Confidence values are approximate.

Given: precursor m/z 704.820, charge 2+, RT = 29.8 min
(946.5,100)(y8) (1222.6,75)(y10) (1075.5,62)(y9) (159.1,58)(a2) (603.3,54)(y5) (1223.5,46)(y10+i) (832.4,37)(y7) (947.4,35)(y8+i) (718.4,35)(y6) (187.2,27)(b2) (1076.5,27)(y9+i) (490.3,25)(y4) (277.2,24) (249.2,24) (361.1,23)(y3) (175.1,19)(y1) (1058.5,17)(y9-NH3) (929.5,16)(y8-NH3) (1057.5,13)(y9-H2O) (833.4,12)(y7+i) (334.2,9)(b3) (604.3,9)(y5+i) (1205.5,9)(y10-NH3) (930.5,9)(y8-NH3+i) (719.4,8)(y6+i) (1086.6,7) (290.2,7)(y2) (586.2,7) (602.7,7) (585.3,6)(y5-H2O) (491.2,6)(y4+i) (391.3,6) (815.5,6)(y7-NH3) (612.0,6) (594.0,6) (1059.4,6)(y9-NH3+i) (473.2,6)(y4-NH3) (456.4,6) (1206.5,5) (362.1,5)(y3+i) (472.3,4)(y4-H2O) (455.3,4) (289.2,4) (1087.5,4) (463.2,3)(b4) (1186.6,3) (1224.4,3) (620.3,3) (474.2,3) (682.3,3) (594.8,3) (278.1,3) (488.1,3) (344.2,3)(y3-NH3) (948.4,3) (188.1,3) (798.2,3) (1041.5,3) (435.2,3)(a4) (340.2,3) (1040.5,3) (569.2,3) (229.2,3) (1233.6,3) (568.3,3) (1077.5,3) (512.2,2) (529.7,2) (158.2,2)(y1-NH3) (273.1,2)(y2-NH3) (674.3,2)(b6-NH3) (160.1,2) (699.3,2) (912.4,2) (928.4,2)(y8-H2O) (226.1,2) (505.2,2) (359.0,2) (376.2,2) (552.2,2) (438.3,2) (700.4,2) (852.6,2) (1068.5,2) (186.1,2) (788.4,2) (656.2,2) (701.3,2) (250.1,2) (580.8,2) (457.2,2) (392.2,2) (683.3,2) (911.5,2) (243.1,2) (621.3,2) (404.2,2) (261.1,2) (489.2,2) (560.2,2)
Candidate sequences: {"SVFENNDLEADR": "99%"}
Modified residues: none; Elemental formula: C58H89N17O24; Intensity explained: 78%; Neutral mass: 1407.625 Da; Order taken from the database: S1-V2

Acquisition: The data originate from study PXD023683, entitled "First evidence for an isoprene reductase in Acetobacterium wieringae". Sample details: organism: enrichment culture (Acetobacterium wieringae and Comamonas sp.); material: cells; medium: H2/bicarbonate minimal medium; treatment: isoprene; time: 10 days. Proteolytic enzyme: trypsin. Which instrument and fragmentation? Orbitrap Fusion Lumos and HCD. Low-resolution MS/MS; allow 0.5 m/z on fragment masses.